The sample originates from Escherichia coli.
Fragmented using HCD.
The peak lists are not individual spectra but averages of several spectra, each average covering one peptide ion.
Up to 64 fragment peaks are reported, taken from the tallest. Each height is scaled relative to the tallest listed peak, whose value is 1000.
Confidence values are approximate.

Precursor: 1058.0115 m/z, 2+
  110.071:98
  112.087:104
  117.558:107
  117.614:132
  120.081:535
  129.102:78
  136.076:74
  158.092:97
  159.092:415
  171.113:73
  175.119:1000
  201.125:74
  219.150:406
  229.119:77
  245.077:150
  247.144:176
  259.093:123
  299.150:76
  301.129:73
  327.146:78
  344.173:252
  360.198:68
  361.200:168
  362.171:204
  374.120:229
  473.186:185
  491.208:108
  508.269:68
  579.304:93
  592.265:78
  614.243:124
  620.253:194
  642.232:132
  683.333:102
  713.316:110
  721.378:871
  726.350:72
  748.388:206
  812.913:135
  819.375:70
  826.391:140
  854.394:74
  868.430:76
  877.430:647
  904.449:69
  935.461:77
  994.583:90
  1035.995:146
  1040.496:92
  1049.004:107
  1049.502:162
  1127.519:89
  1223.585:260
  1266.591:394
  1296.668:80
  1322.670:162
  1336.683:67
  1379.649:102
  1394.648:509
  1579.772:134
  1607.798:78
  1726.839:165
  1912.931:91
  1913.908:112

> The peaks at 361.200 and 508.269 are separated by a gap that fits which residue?
A gap of 147.069 fits phenylalanine (F), residue mass 147.068.

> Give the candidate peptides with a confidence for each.
1) FVDEEVLPGTGLDAAAFWR with a sodium ion in place of a proton (+21.982 Da) (unlocalised), probability 99%

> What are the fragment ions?
112.087 [immonium R-NH3]; 120.081 [immonium F]; 158.092 [y1-NH3]; 159.092 [immonium W]; 171.113 [internal-GL]; 175.119 [y1]; 201.125 [internal-LD-CO]; 219.150 [a2]; 229.119 [internal-LD]; 245.077 [internal-DE]; 247.144 [b2]; 361.200 [y2]; 362.171 [b3]; 491.208 [b4]; 508.269 [y3]; 579.304 [y4]; 614.243 [a5]; 642.232 [b5]; 721.378 [y6]; 812.913 [y15²⁺]; 819.375 [y7-NH3]; 826.391 [a7]; 854.394 [b7]; 868.430 [y16-H2O²⁺]; 877.430 [y16²⁺]; 1049.004 [prec-H2O²⁺]; 1049.502 [prec-NH3²⁺]; 1394.648 [b13]

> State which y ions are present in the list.
y1, y2, y3, y4, y6, y15 and y16.

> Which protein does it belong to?
Malate synthase G (glcB, P37330), residues 19 to 37.